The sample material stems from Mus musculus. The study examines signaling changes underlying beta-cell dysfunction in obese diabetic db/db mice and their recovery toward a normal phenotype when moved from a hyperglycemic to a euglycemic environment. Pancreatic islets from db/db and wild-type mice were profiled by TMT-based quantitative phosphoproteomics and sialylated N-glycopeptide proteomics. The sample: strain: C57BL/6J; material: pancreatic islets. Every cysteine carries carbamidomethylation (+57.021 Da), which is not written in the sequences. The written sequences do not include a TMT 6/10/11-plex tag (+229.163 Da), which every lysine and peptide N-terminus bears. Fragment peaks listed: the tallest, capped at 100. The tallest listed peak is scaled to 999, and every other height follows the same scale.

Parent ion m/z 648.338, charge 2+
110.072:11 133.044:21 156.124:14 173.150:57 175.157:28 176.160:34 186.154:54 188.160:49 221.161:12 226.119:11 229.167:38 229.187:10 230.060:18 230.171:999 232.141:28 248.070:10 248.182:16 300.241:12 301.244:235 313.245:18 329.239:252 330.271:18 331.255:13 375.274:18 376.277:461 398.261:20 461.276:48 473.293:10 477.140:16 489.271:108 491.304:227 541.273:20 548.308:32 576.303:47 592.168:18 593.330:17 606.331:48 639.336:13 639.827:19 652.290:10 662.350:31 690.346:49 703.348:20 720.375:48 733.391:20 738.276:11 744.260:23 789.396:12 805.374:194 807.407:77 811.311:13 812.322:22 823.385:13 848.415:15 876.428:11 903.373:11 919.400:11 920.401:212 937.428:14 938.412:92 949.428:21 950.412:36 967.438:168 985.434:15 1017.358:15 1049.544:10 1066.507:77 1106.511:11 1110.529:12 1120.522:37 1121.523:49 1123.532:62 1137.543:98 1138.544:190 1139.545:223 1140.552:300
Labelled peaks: 376.28 = y1 +K | 491.30 = y2 +N[Deamidated] | 606.33 = y3 +D | 720.38 = y4 +N | 807.41 = y5 +S | 967.44 = y6 +C | 329.24 = b1 +V | 489.27 = b2 +C | 576.30 = b3 +S | 690.35 = b4 +N | 805.37 = b5 +D | 920.40 = b6 +N[Deamidated] | 473.29 = y2-H2O | 703.35 = y4-NH3 | 789.40 = y5-H2O | 949.43 = y6-H2O | 950.41 = y6-NH3 | 903.37 = b6-NH3 | 301.24 = a1 | 461.28 = a2 | 548.31 = a3 | 662.35 = a4 | 639.34 = precursor-H2O++ | 639.83 = precursor-NH3++ | 230.06 = int(CS-H2O) | 248.07 = int(CS) | 477.14 = int(CSND) | 133.04 = imm. C(cam) | 230.17 = whole tag
Assignment: VCSNDN[Deamidated]K, near certain, 99%
Calculated monoisotopic mass: 1294.6593 Da | Protein: SPARC (Sparc, P07214) | Precursor neutral mass: 1294.661 Da | Residues the ladder does not order: none